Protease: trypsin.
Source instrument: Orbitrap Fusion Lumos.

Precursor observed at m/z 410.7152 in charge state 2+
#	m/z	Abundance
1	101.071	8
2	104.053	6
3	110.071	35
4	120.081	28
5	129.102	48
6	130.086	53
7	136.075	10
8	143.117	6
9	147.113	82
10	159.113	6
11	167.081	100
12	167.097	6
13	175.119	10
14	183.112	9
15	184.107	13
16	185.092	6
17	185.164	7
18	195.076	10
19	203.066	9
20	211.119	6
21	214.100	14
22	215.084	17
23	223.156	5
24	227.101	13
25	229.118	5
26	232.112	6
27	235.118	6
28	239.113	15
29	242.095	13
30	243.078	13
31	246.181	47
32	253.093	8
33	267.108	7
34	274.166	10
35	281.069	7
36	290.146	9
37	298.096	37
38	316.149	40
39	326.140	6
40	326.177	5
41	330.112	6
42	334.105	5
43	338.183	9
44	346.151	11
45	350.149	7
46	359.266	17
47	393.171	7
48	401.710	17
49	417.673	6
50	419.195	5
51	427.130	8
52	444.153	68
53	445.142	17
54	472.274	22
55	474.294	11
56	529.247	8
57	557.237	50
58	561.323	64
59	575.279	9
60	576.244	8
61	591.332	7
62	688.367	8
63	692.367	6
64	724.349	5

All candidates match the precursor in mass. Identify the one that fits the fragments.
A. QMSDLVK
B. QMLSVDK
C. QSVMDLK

Selected: A, QMSDLVK. How many b and y ions does each candidate match? 6 for A, 3 for B and 2 for C.

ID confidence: very strong, 99%
Annotation: y1 = 147.113, b4-18 = 444.153, y5 = 561.323, y1-17 = 130.086, b5-18 = 557.237, y1-18 = 129.102, y2 = 246.181, int(SDL) = 316.149, b4-17 = 445.142, parent-18^2 = 401.710, y3 = 359.266, b2-17 = 243.078, b2-18 = 242.095, y4 = 474.294, int(SD) = 203.066, a1 = 101.071, imm(M) = 104.053, b3-17 = 330.112, a2 = 232.112, y6 = 692.367, int(MSD) = 334.105, int(DL) = 229.118